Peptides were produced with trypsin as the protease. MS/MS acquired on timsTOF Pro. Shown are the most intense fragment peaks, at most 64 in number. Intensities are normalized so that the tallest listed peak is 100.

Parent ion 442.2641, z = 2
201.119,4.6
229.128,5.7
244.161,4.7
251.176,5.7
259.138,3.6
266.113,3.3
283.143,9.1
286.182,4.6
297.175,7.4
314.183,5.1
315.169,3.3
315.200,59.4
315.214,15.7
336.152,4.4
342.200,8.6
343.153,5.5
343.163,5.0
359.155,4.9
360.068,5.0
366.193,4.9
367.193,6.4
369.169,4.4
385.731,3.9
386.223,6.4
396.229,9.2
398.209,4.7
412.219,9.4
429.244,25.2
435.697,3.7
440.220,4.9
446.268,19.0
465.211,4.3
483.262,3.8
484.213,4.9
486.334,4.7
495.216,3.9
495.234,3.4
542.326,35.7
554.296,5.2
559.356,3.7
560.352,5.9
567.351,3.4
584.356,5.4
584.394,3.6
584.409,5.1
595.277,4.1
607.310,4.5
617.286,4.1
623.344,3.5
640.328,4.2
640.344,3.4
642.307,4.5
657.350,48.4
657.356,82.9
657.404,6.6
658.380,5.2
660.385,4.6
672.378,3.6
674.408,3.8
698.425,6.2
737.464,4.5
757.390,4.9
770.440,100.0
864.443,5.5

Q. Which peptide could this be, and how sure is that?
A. ILDINPAK
P(correct): 99%

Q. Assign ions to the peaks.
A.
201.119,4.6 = unknown
229.128,5.7 = unknown
244.161,4.7 = unknown
251.176,5.7 = unknown
259.138,3.6 = unknown
266.113,3.3 = unknown
283.143,9.1 = unknown
286.182,4.6 = unknown
297.175,7.4 = unknown
314.183,5.1 = unknown
315.169,3.3 = unknown
315.200,59.4 = y3
315.214,15.7 = unknown
336.152,4.4 = unknown
342.200,8.6 = b3
343.153,5.5 = unknown
343.163,5.0 = internal DIN
359.155,4.9 = unknown
360.068,5.0 = unknown
366.193,4.9 = unknown
367.193,6.4 = unknown
369.169,4.4 = unknown
385.731,3.9 = y7^2+
386.223,6.4 = unknown
396.229,9.2 = unknown
398.209,4.7 = unknown
412.219,9.4 = y4-17
429.244,25.2 = y4
435.697,3.7 = unknown
440.220,4.9 = unknown
446.268,19.0 = unknown
465.211,4.3 = unknown
483.262,3.8 = unknown
484.213,4.9 = unknown
486.334,4.7 = unknown
495.216,3.9 = unknown
495.234,3.4 = unknown
542.326,35.7 = y5
554.296,5.2 = unknown
559.356,3.7 = unknown
560.352,5.9 = unknown
567.351,3.4 = unknown
584.356,5.4 = unknown
584.394,3.6 = unknown
584.409,5.1 = unknown
595.277,4.1 = unknown
607.310,4.5 = unknown
617.286,4.1 = unknown
623.344,3.5 = unknown
640.328,4.2 = y6-17
640.344,3.4 = unknown
642.307,4.5 = unknown
657.350,48.4 = unknown
657.356,82.9 = y6
657.404,6.6 = unknown
658.380,5.2 = unknown
660.385,4.6 = unknown
672.378,3.6 = unknown
674.408,3.8 = unknown
698.425,6.2 = unknown
737.464,4.5 = unknown
757.390,4.9 = unknown
770.440,100.0 = y7
864.443,5.5 = unknown